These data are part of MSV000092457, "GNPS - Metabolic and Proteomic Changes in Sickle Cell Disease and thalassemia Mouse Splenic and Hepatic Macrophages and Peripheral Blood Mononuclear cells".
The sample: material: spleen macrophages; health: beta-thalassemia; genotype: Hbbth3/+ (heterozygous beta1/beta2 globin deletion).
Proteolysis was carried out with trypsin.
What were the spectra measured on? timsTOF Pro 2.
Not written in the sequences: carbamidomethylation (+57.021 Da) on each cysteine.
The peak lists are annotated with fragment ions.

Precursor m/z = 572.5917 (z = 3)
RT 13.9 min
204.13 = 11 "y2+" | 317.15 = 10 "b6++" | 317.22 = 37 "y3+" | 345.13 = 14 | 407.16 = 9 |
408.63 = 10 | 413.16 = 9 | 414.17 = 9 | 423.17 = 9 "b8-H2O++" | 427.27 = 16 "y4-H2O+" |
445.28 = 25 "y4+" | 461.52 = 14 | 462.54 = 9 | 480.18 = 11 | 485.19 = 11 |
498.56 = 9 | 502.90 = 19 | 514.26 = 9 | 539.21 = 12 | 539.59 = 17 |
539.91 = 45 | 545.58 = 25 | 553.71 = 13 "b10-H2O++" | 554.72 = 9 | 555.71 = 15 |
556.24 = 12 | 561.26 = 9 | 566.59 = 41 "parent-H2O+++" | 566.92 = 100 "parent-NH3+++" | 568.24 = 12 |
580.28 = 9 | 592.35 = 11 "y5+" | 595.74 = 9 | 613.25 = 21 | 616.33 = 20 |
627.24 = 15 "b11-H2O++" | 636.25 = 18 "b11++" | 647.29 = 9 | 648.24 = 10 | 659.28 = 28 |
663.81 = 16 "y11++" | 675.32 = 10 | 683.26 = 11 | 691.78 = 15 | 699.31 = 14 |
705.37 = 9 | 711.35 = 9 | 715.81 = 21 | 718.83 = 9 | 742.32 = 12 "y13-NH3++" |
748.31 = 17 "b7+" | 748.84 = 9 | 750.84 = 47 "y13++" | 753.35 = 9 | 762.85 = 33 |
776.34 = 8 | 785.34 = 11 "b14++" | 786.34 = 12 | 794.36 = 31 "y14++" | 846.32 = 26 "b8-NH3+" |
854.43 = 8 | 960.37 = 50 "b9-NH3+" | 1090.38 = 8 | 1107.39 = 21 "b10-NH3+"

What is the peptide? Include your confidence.
* QSSSSRDDNM[Oxidation]FQIGK | near certain

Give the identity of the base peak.
The peak at m/z 566.92 is the ion parent-NH3+++, which here means the whole peptide after loss of ammonia.